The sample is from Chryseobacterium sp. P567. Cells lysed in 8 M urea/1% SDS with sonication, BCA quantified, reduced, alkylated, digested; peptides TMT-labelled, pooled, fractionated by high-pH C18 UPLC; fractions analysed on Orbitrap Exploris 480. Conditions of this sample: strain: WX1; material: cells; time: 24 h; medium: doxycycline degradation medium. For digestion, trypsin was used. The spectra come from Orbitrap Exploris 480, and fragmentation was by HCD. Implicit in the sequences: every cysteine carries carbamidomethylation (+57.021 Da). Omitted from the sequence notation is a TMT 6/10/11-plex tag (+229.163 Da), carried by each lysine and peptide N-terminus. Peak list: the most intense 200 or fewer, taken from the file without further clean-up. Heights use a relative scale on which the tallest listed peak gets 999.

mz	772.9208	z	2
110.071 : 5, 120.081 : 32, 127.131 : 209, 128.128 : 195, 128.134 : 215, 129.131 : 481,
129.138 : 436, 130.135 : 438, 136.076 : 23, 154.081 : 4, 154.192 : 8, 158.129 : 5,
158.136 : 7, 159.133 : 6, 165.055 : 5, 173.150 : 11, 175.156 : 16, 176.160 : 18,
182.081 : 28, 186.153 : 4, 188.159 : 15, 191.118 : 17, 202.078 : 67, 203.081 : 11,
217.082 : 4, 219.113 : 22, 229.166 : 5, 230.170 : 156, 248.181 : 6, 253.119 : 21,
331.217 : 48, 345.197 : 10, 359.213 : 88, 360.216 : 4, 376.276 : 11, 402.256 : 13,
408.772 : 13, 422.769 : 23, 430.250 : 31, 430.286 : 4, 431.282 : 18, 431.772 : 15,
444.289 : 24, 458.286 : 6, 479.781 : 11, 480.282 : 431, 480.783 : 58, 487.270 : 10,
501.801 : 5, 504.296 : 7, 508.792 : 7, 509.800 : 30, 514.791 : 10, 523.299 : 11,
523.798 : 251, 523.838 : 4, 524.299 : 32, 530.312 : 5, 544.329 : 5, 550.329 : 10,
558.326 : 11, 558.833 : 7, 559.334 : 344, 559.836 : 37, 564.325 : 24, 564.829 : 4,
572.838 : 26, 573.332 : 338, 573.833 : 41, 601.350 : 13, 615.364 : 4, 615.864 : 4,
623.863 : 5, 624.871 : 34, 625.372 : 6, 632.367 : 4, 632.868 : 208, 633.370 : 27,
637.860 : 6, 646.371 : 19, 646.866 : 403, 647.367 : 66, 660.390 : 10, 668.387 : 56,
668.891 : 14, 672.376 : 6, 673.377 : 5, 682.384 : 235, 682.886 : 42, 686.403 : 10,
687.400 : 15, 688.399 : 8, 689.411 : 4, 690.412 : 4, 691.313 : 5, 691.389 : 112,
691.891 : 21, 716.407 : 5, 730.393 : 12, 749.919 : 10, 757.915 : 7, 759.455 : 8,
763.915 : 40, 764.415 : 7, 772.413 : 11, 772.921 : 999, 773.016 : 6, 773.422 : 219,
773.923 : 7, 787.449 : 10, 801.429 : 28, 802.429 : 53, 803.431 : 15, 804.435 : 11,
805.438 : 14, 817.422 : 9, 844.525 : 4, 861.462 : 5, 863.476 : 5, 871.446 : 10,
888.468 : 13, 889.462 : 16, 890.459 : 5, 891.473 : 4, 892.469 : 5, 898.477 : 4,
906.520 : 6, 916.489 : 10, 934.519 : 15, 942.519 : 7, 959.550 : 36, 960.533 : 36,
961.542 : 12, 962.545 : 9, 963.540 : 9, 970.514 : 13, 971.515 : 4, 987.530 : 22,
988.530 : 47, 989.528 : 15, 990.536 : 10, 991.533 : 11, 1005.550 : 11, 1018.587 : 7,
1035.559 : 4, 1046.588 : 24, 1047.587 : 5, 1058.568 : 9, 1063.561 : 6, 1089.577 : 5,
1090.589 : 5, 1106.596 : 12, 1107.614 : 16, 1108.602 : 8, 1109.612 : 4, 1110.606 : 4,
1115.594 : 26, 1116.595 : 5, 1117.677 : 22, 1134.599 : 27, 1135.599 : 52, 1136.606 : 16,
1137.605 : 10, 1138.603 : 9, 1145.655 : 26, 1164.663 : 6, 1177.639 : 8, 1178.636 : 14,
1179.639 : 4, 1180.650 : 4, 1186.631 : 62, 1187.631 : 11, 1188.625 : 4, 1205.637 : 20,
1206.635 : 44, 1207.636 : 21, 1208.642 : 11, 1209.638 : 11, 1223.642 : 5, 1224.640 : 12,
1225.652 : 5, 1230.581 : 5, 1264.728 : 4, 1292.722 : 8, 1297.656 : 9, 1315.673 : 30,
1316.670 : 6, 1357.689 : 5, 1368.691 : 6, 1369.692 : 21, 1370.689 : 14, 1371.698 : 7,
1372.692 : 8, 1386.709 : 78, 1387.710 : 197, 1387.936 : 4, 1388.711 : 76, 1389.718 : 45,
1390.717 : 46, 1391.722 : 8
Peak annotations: 182.081 (y1); 253.119 (y2); 1058.568 (y7); 1115.594 (y8); 1186.631 (y9); 359.213 (b1); 430.250 (b2); 487.270 (b3); 844.525 (b4); 959.550 (b5); 480.282 (b5++); 1046.588 (b6); 523.798 (b6++); 1145.655 (b7); 573.332 (b7++); 1292.722 (b8); 646.866 (b8++); 682.384 (b9++); 514.791 (b6-H2O++); 564.325 (b7-H2O++); 637.860 (b8-H2O++); 331.217 (a1); 402.256 (a2); 1018.587 (a6); 1264.728 (a8); 763.915 (prec-H2O++); 772.921 (prec++); 191.118 (internal FA-CO); 219.113 (internal FA); 530.312 (internal GKD); 601.350 (internal AGKD); 120.081 (F immonium); 136.076 (Y immonium); 230.170 (tag ion); 127.131 (tag reporter); 128.128 (tag reporter); 128.134 (tag reporter); 129.131 (tag reporter); 129.138 (tag reporter); 130.135 (tag reporter); 360.216 (b1 iso1); 480.783 (b5++ iso1); 524.299 (b6++ iso1); 564.829 (b7-H2O++ iso1); 573.833 (b7++ iso1); 647.367 (b8++ iso1); 682.886 (b9++ iso1); 764.415 (prec-H2O++ iso1); 773.422 (prec++ iso1); 773.923 (prec++ iso2); 1047.587 (b6 iso1); 1116.595 (y8 iso1); 1187.631 (y9 iso1); 1188.625 (y9 iso2)
Peptide call: EAGKDSVFAY (prob. 0.99)
Theoretical neutral mass: 1543.8288 Da | Share of listed intensity explained: 68% | Bond coverage: 9 of 9 | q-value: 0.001 | Precursor neutral mass: 1543.827 Da | Peptide ends: one end was not made by the enzyme | Residues the ladder does not order: none